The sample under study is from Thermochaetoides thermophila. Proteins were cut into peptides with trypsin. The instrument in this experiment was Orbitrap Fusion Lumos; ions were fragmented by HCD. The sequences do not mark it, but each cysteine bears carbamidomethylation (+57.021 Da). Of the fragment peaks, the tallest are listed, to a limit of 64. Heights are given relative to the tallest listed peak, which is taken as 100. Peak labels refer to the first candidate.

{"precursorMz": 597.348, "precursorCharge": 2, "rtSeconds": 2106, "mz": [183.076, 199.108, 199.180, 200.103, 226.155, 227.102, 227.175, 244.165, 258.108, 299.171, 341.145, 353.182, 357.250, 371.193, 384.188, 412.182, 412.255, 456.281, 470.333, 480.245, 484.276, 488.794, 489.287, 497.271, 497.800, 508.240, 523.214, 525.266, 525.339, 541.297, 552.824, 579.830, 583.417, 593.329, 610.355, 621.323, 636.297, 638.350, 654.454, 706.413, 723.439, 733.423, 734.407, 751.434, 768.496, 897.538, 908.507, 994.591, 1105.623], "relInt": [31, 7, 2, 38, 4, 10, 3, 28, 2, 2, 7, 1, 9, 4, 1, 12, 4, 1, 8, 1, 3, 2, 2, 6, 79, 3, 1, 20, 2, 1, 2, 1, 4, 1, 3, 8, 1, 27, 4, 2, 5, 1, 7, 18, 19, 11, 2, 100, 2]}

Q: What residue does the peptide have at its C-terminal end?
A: It is lysine (K).

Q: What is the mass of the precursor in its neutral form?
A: Applying (m/z − 1.00728) × 2 yields 1192.681 Da.

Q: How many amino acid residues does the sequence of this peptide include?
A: Number of residues: 11.

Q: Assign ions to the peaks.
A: {"183.076": "b2-17", "199.108": "internal PE-28", "199.180": "internal II-28", "200.103": "b2", "226.155": "y2-18", "227.102": "internal PE", "227.175": "internal II", "244.165": "y2", "299.171": "internal NAI", "341.145": "internal PEN", "357.250": "y3", "412.182": "internal PENA", "412.255": "internal NAII", "470.333": "y4", "488.794": "y9-18(2+)", "489.287": "y9-17(2+)", "497.800": "y9(2+)", "523.214": "b5-17", "525.266": "internal PENAI", "552.824": "y10-18(2+)", "583.417": "y5", "638.350": "internal PENAII", "654.454": "y6", "768.496": "y7", "897.538": "y8", "994.591": "y9", "1105.623": "y10-17"}

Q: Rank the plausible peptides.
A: AQPENAIILPK (confidence 99%)

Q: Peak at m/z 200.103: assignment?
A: The ion at m/z 200.103 is b2, corresponding to the first 2 residues (AQ), charge 1+.

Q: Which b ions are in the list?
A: b2.

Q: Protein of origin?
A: Mitochondrial import inner membrane translocase subunit TIM50 (CTHT_0074700, G0SI68, Chaetomium thermophilum), residues 342 to 352.

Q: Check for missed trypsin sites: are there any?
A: None were missed.